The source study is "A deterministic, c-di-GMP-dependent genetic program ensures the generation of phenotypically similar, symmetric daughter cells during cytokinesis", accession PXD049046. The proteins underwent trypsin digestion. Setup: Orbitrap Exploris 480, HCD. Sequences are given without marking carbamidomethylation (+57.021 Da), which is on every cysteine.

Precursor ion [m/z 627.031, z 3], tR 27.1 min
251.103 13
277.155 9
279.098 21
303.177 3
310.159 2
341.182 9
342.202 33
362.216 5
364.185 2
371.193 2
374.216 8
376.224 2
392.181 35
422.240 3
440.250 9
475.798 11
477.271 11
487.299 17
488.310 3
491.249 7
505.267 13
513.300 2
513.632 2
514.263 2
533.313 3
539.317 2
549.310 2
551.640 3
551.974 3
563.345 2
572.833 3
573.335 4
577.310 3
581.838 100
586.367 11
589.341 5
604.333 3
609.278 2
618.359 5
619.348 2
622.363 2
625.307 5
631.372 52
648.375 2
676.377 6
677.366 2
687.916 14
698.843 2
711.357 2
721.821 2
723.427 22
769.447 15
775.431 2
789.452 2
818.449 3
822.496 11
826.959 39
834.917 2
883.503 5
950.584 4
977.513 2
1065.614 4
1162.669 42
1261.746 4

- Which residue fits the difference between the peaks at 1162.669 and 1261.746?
  The spacing of 99.077 matches valine (V), whose residue mass is 99.068.

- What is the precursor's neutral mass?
  Result 1878.071 Da; calc: (m/z − 1.00728) × 3.

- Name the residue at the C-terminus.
  It is arginine (R).

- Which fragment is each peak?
  303.177 = y3, 374.216 = y4, 487.299 = y5, 586.367 = y6, 723.427 = y7, 362.216 = y7^2, 822.496 = y8, 950.584 = y9, 475.798 = y9^2, 1065.614 = y10, 533.313 = y10^2, 1162.669 = y11, 581.838 = y11^2, 1261.746 = y12, 631.372 = y12^2, 687.916 = y13^2, 769.447 = y14^2, 513.300 = y14^3, 826.959 = y15^2, 551.640 = y15^3, 883.503 = y16^2, 589.341 = y16^3, 342.202 = b3, 505.267 = b4, 572.833 = y11-H2O^2, 622.363 = y12-H2O^2, 818.449 = y15-NH3^2, 477.271 = a4, 251.103 = internal-DY-CO, 277.155 = internal-YI, 279.098 = internal-DY, 341.182 = internal-PDK, 376.224 = internal-YIV, 392.181 = internal-LDY, 440.250 = internal-VPDK, 491.249 = internal-DYIV, 577.310 = internal-PDKVH, 676.377 = internal-PDKVHV, 513.632 = y14^3 isotope, 551.974 = y15^3 isotope, 573.335 = y11-H2O^2 isotope

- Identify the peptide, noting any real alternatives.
  1) LLDYIVPDKVHVIAAGR (confident, 99%)